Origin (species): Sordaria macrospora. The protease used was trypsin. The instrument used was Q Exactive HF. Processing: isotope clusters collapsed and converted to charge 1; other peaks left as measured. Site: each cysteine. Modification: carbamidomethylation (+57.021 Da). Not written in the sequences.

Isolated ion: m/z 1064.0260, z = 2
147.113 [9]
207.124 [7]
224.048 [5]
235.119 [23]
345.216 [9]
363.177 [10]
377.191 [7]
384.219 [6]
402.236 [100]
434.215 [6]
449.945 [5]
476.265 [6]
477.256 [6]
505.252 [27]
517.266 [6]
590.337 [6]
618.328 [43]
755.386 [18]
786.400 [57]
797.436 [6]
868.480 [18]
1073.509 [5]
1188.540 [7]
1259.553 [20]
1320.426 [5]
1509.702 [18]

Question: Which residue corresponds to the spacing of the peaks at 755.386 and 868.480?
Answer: The step is 113.094; leucine or isoleucine (L/I) has residue mass 113.084 and matches it.

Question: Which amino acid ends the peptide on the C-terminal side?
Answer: Lysine, i.e. K.

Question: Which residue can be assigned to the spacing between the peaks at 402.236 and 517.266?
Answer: Measured gap 115.030 versus residue mass 115.027: a match to aspartate (D).

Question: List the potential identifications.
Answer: AAPHGAIHLADASEPATDGPTK
Probability correct: 99%
Lower-ranked matches: none

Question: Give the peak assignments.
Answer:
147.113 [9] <y1>
207.124 [7] <int PH-CO>
224.048 [5] <none>
235.119 [23] <int PH>
345.216 [9] <y3>
363.177 [10] <int APHG>
377.191 [7] <b4>
384.219 [6] <y4-H2O>
402.236 [100] <y4>
434.215 [6] <b5>
449.945 [5] <none>
476.265 [6] <int PHGAI>
477.256 [6] <a6>
505.252 [27] <b6>
517.266 [6] <y5>
590.337 [6] <none>
618.328 [43] <b7>
755.386 [18] <b8>
786.400 [57] <y8>
797.436 [6] <none>
868.480 [18] <b9>
1073.509 [5] <y11>
1188.540 [7] <y12>
1259.553 [20] <y13>
1320.426 [5] <none>
1509.702 [18] <y15>

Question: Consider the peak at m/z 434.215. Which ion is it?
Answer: m/z 434.215 corresponds to b5, i.e. the first 5 residues (AAPHG), charge 1+.

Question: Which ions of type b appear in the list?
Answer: b4, b5, b6, b7, b8 and b9.